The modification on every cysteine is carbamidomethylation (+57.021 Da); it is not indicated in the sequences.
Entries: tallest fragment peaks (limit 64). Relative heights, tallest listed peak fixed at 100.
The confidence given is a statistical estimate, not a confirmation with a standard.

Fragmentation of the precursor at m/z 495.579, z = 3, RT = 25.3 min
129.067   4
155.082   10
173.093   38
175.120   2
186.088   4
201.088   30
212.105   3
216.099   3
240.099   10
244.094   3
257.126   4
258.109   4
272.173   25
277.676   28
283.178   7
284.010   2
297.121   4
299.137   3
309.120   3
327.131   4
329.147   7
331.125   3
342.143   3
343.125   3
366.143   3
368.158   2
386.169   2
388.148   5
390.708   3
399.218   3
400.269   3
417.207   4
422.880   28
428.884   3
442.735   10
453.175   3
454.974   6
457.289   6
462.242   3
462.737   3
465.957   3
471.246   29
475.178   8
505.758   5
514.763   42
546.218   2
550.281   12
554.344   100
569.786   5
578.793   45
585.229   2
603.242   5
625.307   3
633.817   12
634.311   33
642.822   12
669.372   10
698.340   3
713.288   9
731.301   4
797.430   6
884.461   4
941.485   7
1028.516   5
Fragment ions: 175.120: y1, 272.173: y2, 400.269: y3, 457.289: y4, 554.344: y5, 277.676: y5(2+), 669.372: y6, 797.430: y7, 399.218: y7(2+), 884.461: y8, 442.735: y8(2+), 941.485: y9, 471.246: y9(2+), 1028.516: y10, 514.763: y10(2+), 550.281: y11(2+), 578.793: y12(2+), 642.822: y13(2+), 428.884: y13(3+), 201.088: b2, 329.147: b3, 386.169: b4, 390.708: y7-NH3(2+), 462.242: y9-H2O(2+), 462.737: y9-NH3(2+), 505.758: y10-H2O(2+), 569.786: y12-H2O(2+), 633.817: y13-H2O(2+), 634.311: y13-NH3(2+), 698.340: y14-H2O(2+), 368.158: b4-H2O, 173.093: a2, 129.067: int GA, 155.082: int PG, 186.088: int QG, 216.099: int SQ, 240.099: int EQ-H2O, 244.094: int QD, 257.126: int QGA, 258.109: int EQ, 283.178: int PGK, 331.125: int SQD, 388.148: int GSQD
First choice: AEQGASGSQDPGKPR (0.99)
PTMs: none
Matched intensity: 84%
Backbone bonds with an ion: 13 of 14
Precursor neutral mass: 1483.715 Da
Order not fixed by the main ion series: A1-E2

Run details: This one is from Homo sapiens. Enzymatic digestion was performed using trypsin. The method of fragmentation was HCD.